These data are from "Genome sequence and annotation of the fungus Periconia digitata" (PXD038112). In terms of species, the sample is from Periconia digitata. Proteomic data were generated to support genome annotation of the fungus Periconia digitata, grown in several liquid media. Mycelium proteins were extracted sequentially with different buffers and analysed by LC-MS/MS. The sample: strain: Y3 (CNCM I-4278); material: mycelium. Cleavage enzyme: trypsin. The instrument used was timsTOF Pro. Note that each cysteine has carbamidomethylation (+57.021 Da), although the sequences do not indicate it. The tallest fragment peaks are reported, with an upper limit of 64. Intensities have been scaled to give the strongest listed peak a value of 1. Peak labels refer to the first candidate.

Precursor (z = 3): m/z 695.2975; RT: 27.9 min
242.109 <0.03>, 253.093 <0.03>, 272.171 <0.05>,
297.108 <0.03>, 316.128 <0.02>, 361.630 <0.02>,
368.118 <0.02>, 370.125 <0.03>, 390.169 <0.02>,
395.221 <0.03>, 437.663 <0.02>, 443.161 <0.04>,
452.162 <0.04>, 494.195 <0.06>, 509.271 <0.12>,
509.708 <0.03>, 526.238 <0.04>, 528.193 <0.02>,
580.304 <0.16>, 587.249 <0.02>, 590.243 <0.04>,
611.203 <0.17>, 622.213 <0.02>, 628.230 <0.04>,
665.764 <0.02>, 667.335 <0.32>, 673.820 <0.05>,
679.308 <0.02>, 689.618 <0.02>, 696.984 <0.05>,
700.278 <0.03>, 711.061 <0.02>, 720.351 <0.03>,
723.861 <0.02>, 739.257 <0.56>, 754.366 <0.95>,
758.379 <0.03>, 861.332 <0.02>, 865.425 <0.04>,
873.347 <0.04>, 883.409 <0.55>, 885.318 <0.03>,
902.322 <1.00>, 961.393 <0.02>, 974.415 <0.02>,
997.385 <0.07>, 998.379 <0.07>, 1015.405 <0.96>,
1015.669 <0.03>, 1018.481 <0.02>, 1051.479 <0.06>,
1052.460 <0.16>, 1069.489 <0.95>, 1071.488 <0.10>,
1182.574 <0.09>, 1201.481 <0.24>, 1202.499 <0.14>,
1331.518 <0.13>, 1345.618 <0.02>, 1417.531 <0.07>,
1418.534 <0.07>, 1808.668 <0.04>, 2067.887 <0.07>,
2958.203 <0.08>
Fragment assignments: 395.221 y3, 509.271 y5, 580.304 y6, 667.335 y7, 754.366 y8, 883.409 y9, 1069.489 y10, 1182.574 y11, 1345.618 y12, 611.203 b5, 739.257 b6, 902.322 b7, 1015.405 b8, 1201.481 b9, 665.764 b10^2+, 1051.479 y10-H2O, 1052.460 y10-NH3, 526.238 y10-H2O^2+, 997.385 b8-H2O, 998.379 b8-NH3, 700.278 b11-H2O^2+, 689.618 prec-NH3^3+, 316.128 internal-WE
Peptide: HNDDEQYIWESSAGGTFK
Chance of being right: 0.99
Molecular formula: C91H126N24O33
Calculated mass: 2082.8919 Da
Precursor mass error: -10.2 ppm
Matched intensity: 79%
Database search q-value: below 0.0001
Organism: Periconia digitata
Neutral mass: 2082.871 Da
Order taken from the database: H1-E5, T16-K18